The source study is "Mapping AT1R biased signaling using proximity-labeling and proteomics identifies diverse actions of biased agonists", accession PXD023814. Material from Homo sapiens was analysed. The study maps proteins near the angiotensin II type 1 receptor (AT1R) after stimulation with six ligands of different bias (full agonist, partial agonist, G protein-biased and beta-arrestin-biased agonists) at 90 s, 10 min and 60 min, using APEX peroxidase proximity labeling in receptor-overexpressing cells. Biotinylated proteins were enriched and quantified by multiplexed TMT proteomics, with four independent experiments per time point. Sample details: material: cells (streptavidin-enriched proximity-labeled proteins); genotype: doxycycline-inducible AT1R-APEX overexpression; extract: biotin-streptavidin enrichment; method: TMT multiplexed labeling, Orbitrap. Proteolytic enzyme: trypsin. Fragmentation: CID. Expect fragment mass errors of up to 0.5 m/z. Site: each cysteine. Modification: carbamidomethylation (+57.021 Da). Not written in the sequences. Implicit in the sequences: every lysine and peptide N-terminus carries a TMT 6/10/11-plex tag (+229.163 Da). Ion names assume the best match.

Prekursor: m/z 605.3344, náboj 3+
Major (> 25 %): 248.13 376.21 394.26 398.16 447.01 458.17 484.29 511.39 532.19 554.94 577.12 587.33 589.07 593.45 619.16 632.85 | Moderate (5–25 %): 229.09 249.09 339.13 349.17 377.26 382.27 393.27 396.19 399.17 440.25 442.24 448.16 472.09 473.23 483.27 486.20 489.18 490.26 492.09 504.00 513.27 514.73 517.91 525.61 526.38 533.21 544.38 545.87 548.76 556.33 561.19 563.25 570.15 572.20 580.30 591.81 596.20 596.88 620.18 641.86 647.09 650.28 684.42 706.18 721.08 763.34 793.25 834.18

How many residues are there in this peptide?
Length: 14 residues.

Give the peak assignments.
532.19 [y4] | 619.16 [y5] | 706.18 [y6] | 793.25 [y7] | 526.38 [y9^2] | 440.25 [b2] | 650.28 [b4] | 763.34 [b5] | 511.39 [b7^2] | 554.94 [b8^2] | 641.86 [b10^2] | 632.85 [b10-18^2] | 533.21 [y4+i] | 620.18 [y5+i]

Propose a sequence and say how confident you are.
  IPPIIEESSSPPYR (0.99)

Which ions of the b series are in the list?
b2, b4, b5, b7, b8 and b10.